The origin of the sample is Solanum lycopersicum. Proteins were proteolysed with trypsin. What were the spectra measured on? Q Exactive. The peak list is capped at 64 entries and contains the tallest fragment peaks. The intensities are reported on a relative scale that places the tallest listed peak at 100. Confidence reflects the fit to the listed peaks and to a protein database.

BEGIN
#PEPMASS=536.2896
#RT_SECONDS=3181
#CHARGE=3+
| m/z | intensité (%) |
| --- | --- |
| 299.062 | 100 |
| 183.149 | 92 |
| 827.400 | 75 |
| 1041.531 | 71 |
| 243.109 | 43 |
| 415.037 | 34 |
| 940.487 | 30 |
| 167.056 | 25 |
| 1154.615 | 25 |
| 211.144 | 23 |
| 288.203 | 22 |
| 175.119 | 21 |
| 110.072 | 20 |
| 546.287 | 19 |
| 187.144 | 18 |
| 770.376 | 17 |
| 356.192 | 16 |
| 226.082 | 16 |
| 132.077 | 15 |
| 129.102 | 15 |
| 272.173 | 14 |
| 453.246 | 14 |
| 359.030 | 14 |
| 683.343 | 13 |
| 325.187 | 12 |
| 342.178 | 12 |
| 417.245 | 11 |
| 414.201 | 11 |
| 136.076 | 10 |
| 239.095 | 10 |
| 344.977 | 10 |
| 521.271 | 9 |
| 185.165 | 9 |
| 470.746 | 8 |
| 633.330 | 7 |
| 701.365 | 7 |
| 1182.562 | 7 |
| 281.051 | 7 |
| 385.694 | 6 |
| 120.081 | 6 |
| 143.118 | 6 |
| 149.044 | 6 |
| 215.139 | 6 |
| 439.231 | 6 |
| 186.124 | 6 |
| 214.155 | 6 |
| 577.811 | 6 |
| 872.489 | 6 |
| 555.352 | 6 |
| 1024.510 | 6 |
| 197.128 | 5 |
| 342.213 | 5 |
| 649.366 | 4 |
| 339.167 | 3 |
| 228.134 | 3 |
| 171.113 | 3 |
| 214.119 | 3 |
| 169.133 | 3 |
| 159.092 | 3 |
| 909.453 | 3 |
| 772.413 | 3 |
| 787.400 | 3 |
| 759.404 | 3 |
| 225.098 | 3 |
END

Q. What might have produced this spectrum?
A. PINQITIGSHEELR - 99%

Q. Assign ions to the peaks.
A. 183.149 a2, 827.400 y7, 1041.531 y9, 243.109 int(NQ), 940.487 y8, 1154.615 y10, 211.144 b2, 288.203 y2, 175.119 y1, 110.072 H immonium, 546.287 y4, 187.144 int(IT-28), 770.376 y6, 356.192 int(INQ), 453.246 b4, 683.343 y5, 325.187 b3, 342.178 y5^2, 417.245 y3, 414.201 y7^2, 521.271 y9^2, 470.746 y8^2, 633.330 y11-17^2, 385.694 y6^2, 143.118 int(IG-28), 215.139 int(IT), 577.811 y10^2, 1024.510 y9-17, 197.128 int(IT-18), 649.366 b6-18, 228.134 int(IN), 171.113 int(IG), 225.098 int(SH)

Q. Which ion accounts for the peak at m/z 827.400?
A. The ion observed at m/z 827.400 is y7. It represents the last 7 residues (GSHEELR), charge 1+.